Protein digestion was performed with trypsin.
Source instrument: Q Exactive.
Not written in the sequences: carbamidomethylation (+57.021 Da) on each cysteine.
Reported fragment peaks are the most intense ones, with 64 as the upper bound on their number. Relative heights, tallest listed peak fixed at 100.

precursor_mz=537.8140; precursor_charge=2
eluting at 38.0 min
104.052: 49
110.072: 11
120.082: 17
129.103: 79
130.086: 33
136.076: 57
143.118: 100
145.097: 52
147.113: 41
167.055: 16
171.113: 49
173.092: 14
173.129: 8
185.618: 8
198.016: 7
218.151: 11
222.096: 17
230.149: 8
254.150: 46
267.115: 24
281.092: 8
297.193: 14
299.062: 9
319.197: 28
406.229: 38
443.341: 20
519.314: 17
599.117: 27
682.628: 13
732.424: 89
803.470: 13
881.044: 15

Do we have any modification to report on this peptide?
None to report.

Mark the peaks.
y1 147.113, y2 218.151, y3 319.197, y4 406.229, y5 519.314, y8 732.424, y9 803.470, b2 171.113, y1-H2O 129.103, y1-NH3 130.086, b3-H2O 254.150, a2 143.118, internal TA-CO 145.097, internal TA 173.092

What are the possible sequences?
GLTAGGVLSTAK, probability 0.99

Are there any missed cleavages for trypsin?
Zero.

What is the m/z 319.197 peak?
The peak at m/z 319.197 is assigned to y3, which represents the last 3 residues (TAK), charge 1+.

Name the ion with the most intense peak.
The identity of the m/z 143.118 peak is a2: the first 2 residues (GL), charge 1+, minus CO.